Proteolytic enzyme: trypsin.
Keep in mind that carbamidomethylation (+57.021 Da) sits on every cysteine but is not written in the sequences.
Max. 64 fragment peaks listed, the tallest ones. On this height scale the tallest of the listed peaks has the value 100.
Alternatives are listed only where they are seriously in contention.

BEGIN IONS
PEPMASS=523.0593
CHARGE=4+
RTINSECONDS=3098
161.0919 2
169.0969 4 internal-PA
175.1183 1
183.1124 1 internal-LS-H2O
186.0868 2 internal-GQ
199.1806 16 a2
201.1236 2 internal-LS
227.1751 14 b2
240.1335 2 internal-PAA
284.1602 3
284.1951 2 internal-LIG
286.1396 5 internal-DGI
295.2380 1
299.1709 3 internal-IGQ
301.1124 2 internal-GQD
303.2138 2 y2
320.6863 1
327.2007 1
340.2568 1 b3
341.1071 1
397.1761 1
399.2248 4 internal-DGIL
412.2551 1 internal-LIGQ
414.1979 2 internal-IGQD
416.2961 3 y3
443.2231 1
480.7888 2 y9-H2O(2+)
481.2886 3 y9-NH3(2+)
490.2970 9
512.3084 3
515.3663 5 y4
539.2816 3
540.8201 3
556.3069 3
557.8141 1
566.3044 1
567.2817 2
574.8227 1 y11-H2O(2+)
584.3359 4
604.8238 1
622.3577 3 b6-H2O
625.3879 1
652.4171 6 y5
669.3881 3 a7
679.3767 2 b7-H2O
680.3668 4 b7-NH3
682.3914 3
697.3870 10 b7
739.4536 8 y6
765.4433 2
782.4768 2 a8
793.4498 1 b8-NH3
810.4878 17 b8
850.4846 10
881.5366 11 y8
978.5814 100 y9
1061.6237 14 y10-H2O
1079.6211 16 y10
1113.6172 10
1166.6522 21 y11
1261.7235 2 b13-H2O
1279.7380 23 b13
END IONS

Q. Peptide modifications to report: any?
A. No reportable modification.

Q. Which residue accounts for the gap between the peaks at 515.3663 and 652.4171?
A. The peaks are 137.0508 apart, matching histidine (H) with residue mass 137.0589.

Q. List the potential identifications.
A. LLIGQDGILSTPAASHVIRK
Match probability: 99%

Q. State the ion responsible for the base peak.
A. At m/z 978.5814: y9, corresponding to the last 9 residues (PAASHVIRK), charge 1+.